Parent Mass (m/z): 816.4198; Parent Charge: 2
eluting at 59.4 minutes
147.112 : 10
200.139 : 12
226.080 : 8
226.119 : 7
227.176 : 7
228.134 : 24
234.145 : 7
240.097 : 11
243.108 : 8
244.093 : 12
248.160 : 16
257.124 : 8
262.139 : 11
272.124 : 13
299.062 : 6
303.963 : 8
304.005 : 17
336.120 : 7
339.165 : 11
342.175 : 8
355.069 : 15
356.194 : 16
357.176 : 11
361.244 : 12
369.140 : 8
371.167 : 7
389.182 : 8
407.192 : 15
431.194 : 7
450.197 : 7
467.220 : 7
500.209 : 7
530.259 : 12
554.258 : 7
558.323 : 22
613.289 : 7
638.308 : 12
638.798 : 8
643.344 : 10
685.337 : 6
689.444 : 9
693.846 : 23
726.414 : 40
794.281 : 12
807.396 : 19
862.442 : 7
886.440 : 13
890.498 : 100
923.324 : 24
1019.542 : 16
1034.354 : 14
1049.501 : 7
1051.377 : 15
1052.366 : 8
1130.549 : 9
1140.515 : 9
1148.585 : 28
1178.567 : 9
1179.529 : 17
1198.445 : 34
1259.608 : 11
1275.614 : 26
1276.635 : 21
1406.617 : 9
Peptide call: INQQEEPGFEVITK [0.99]
Molecular formula: C72H114N18O25; Calculated mass: 1630.8203 Da; Precursor mass error: +2.9 ppm; Share of listed intensity explained: 40%; Bond coverage: 8 of 13; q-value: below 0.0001; Species: Bos taurus; Neutral mass: 1630.825 Da; Stretches of unproven order: I1-N2, P7-V11
Annotation: 890.498 -> y8+, 1148.585 -> y10+, 228.134 -> b2+, 693.846 -> y12-H2O++, 1276.635 -> y11+, 1019.542 -> y9+, 356.194 -> b3+, 248.160 -> y2+, 530.259 -> int(PGFEV), 361.244 -> y3+, 200.139 -> a2+, 1259.608 -> y11-NH3+, 339.165 -> b3-NH3+, 147.112 -> y1+, 643.344 -> int(PGFEVI), 467.220 -> b4-NH3+, 500.209 -> int(NQQE), 613.289 -> b5+, 431.194 -> int(EPGF), 371.167 -> int(NQQ)

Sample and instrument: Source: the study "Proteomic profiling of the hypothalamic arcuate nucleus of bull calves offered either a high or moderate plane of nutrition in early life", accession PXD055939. Taxon: Bos taurus. Sample conditions: material: hypothalamic arcuate nucleus. Cleavage enzyme: trypsin. Instrument and fragmentation method: Q Exactive HF, HCD.